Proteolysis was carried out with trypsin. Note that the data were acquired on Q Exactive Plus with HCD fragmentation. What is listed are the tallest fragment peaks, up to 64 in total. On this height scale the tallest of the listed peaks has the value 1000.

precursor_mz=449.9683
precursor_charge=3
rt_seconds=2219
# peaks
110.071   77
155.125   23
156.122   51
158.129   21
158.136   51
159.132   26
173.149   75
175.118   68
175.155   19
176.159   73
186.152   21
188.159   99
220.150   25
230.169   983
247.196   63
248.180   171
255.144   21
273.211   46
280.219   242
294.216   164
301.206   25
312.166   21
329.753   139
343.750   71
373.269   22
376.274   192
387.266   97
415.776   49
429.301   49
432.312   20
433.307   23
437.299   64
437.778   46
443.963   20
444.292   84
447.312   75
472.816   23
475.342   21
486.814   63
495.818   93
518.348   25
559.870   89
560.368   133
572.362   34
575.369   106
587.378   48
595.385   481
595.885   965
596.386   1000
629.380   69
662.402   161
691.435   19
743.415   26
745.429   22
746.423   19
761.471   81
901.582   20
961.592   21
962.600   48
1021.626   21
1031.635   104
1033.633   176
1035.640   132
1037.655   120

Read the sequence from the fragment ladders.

The precursor at m/z 449.9683, charge 3+, has a neutral mass of 1346.883 Da.

Here is the y series, read from the C-terminus and starting from water plus a proton (19.018):
y1 376.274: +357.256 = K(+229.16)
y2 447.312: +71.038 = A
y3 518.348: +71.036 = A
y4 575.369: +57.021 = G
y5 662.402: +87.033 = S
y6 761.471: +99.069 = V
Remainder from the last y ion to MH+: 586.42 = K(+229.16) with the terminal +229.16

[TMT6plex]-K[TMT6plex]VSGAAK[TMT6plex] is the matched peptide, and its calculated mass is 1346.885 Da.

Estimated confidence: almost certain
Peak identities: 230.169 [cleaved tag], 376.274 [y1], 294.216 [b1 2+], 662.402 [y5], 575.369 [y4], 387.266 [b3 2+], 444.292 [prec-NH3 3+], 761.471 [y6], 447.312 [y2], 343.750 [b2 2+], 486.814 [b6 2+], 429.301 [y2-H2O], 415.776 [b4 2+], 518.348 [y3], 901.582 [b5], 443.963 [prec-H2O 3+]